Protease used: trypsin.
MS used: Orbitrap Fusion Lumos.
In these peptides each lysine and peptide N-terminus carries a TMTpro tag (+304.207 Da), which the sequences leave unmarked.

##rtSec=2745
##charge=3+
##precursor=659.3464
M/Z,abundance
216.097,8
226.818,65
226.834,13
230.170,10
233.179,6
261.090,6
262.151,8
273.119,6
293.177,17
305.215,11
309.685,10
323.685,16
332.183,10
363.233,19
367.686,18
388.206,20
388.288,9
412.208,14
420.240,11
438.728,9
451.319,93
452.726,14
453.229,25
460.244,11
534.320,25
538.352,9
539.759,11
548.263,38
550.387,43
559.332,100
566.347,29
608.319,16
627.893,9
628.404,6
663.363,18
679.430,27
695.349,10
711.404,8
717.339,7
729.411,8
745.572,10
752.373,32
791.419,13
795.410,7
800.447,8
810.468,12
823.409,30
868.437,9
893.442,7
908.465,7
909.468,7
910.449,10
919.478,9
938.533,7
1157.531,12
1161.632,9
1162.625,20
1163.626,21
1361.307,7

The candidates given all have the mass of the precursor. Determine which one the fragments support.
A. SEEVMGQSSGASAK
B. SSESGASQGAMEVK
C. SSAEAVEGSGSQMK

SSESGASQGAMEVK, choice B. b and y ions with a match: 1 for A, 10 for B and 1 for C.

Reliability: 99%
Annotation:
* 451.319 = y1
* 550.387 = y2
* 752.373 = b5
* 823.409 = b6
* 679.430 = y3
* 608.319 = b3
* 810.468 = y4
* 305.215 = whole tag
* 910.449 = b7
* 695.349 = b4
* 216.097 = internal SGA
* 938.533 = y6
* 795.410 = a6
* 273.119 = internal SQG